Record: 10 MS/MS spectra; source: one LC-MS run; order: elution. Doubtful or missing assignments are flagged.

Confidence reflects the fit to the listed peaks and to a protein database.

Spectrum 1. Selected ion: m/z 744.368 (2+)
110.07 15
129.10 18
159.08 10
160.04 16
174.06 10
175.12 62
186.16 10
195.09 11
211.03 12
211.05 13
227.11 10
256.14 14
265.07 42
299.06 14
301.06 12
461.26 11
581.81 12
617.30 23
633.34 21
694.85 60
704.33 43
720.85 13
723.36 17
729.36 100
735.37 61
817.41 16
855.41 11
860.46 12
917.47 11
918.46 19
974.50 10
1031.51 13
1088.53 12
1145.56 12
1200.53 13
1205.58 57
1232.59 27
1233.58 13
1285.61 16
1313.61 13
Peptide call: none found
Precursor neutral mass: 1486.721 Da

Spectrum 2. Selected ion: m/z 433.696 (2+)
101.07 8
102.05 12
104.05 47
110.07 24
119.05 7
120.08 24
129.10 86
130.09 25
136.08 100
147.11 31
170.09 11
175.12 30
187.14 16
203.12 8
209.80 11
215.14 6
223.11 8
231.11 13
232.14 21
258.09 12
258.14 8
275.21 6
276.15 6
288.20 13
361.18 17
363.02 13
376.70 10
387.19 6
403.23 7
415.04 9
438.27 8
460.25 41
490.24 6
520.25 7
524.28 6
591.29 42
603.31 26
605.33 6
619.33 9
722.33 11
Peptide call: GSMMVEGR
P(correct): 0.98
Monoisotopic mass: 865.3786 Da
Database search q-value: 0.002
Precursor neutral mass: 865.377 Da
Order not fixed by the main ion series: G1-S2
Matched peaks:
102.05	imm. E
104.05	imm. M
175.12	y1
232.14	y2
258.09	b3-18
361.18	y3
460.25	y4
591.29	y5
722.33	y6

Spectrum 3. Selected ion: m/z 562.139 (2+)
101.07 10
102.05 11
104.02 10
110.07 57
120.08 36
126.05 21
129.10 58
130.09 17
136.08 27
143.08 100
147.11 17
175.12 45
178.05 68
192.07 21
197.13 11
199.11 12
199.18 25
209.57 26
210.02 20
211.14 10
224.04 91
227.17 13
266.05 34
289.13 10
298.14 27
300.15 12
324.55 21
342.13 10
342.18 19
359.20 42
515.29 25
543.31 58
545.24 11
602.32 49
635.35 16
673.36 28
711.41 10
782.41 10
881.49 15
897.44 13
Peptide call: no confident match
Precursor neutral mass: 1122.263 Da

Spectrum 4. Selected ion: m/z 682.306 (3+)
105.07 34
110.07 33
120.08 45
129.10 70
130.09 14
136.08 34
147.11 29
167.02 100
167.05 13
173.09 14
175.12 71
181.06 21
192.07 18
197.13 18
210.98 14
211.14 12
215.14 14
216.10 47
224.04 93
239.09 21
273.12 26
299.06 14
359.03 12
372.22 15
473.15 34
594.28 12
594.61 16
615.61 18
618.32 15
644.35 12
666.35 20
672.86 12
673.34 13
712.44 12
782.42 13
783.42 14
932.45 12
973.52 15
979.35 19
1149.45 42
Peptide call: EAPM[+15.9949]M[+15.9949]DEVLDYDKVMAR
P(correct): 0.25
Close rivals: EAPM[+15.9949]MDEVLDYDKVM[+15.9949]AR (0.15); EAPMM[+15.9949]DEVLDYDKVM[+15.9949]AR (0.15)
The peaks do not settle the modification site.
Precursor neutral mass: 2043.896 Da
Matched peaks, assuming the first:
136.08	imm. Y
173.09	a2
175.12	y1

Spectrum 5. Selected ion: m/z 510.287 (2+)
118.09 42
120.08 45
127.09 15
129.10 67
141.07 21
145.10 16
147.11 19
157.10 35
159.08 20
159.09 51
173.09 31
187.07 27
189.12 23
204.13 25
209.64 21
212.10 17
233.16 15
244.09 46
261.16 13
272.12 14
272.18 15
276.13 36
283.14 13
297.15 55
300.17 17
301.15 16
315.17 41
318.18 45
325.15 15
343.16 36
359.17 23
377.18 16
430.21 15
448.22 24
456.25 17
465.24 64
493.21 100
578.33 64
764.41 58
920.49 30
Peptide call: no reliable match
Precursor neutral mass: 1018.559 Da

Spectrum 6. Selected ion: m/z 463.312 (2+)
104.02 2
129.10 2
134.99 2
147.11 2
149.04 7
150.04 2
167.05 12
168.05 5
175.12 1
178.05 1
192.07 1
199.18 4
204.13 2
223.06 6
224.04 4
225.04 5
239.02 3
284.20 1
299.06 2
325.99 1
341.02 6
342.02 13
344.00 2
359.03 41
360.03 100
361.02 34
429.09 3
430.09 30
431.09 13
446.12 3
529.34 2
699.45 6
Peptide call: LLGLGALLR
P(correct): 0.45
Precursor neutral mass: 924.609 Da
Matched peaks:
175.12	y1
199.18	a2
284.20	b3
529.34	y5
699.45	y7

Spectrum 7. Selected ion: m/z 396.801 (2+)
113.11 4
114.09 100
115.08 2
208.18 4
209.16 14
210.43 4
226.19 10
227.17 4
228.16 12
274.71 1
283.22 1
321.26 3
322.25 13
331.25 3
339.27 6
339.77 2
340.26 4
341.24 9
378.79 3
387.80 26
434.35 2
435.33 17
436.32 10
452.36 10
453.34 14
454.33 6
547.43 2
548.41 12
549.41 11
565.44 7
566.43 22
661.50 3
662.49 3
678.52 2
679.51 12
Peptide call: no reliable match
Precursor neutral mass: 791.587 Da

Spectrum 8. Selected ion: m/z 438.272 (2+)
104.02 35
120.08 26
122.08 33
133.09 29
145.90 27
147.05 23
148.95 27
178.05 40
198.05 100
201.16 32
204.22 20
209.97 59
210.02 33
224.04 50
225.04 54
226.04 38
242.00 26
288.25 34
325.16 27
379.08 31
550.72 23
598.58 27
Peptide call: unidentified
Precursor neutral mass: 874.529 Da

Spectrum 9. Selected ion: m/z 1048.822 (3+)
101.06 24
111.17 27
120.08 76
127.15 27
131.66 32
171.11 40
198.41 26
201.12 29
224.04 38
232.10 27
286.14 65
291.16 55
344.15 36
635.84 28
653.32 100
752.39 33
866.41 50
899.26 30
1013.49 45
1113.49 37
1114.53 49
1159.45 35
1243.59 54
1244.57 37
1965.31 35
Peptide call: none found
Precursor neutral mass: 3143.444 Da

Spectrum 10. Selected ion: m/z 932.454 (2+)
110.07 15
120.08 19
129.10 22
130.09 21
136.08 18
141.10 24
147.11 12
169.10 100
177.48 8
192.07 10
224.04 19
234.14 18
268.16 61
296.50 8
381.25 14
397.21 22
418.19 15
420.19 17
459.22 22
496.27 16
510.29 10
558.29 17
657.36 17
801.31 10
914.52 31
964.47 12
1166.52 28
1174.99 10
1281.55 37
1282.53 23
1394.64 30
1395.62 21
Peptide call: unidentified
Precursor neutral mass: 1862.893 Da

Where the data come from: Peptides were generated by digestion with trypsin. Spectra were acquired on Q Exactive HF.